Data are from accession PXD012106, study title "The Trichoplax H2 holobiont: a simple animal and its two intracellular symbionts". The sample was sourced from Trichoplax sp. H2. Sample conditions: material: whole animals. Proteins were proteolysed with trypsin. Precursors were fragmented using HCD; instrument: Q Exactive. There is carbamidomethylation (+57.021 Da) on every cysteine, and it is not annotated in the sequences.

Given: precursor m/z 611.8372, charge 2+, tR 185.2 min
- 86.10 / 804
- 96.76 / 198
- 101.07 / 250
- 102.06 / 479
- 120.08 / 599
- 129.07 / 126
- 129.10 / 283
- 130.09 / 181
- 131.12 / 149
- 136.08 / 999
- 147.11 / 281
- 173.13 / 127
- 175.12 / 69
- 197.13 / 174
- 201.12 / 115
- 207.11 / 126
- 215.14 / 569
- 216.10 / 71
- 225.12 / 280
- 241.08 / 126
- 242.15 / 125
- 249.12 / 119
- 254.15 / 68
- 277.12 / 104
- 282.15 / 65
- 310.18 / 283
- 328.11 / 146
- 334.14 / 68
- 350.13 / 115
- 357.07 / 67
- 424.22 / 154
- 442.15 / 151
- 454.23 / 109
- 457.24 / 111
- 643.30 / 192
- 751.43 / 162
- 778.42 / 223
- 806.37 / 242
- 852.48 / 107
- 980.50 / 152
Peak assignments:
y1 147.11
y2 310.18
y3 424.22
y6 751.43
y7 852.48
y1-H2O 129.10
y1-NH3 130.09
b2-H2O 225.12
b3-H2O 282.15
b5-H2O 454.23
a1 102.06
a2 215.14
int. GA-CO 101.07
int. GA 129.07
int. LGA 242.15
L/I immonium 86.10
Y immonium 136.08
Putative IDs:
* ELGATTLINYK | 99%
Modified residues: none; Elemental formula: C55H91N13O18; Precursor mass error: -0.5 ppm; Share of listed intensity explained: 60%; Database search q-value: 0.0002; Protein match: Enoyl reductase (ER) domain-containing protein (TRIADDRAFT_23019, B3RR52); Position in protein: 184-194; Observed mass: 1221.660 Da; Residues whose order the peaks leave open: E1-A4, T6-I8
Likely also present: NPDDISQEEYGEFYK/3 at m/z 611.93, with b4 442.15, y3 457.24, y5 643.30, y6 806.37